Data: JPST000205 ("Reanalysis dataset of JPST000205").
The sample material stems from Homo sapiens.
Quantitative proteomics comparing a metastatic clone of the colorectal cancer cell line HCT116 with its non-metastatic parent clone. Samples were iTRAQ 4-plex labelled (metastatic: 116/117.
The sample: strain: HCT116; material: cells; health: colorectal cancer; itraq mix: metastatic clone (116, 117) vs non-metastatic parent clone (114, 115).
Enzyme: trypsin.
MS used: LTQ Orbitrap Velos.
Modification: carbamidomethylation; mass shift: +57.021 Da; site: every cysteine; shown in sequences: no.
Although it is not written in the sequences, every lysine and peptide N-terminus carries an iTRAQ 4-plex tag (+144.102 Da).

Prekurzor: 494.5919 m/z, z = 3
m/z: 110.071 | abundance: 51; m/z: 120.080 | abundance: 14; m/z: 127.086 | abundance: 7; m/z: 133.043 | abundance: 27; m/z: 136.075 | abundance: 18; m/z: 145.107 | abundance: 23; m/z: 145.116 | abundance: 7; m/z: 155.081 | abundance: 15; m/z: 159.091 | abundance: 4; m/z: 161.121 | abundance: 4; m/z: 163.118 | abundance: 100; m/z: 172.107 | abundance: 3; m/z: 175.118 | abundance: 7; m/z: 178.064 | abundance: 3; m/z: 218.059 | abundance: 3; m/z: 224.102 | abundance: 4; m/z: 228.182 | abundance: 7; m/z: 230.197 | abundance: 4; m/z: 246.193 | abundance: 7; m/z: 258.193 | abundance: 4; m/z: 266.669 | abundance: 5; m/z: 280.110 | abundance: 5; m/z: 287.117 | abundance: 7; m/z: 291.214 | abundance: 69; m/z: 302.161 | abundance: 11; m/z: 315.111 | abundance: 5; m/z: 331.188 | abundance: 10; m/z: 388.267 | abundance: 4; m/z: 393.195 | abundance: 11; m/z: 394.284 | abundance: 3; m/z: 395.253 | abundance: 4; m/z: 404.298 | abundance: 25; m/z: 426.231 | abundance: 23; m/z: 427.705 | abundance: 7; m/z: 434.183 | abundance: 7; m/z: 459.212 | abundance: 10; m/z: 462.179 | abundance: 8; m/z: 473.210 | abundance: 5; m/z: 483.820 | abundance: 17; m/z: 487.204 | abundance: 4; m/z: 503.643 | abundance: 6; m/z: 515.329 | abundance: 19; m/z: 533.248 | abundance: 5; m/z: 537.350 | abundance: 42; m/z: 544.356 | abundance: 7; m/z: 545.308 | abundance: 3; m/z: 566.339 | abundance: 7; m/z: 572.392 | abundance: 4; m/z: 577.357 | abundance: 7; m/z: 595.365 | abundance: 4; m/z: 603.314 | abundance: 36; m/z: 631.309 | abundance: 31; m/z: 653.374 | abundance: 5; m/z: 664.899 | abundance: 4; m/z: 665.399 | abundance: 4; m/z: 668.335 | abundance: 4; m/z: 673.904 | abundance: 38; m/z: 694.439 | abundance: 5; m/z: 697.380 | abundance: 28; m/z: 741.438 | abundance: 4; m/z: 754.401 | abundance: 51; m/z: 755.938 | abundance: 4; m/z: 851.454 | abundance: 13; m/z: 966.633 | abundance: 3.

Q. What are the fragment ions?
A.
- 291.214: y1 +K
- 537.350: y3 +FV
- 697.380: y4 +C
- 754.401: y5 +G
- 851.454: y6 +P
- 426.231: y6 2+
- 331.188: b1 +W
- 631.309: b3 +YH
- 393.195: b5 2+ +PG
- 473.210: b6 2+ +C
- 603.314: a3
- 127.086: internal PG-CO
- 155.081: internal PG
- 218.059: internal GC
- 315.111: internal PGC
- 462.179: internal PGCF
- 110.071: imm(H)
- 120.080: imm(F)
- 133.043: imm(C(cam))
- 136.075: imm(Y)
- 159.091: imm(W)

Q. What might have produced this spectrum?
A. WYHPGCFVK, 0.99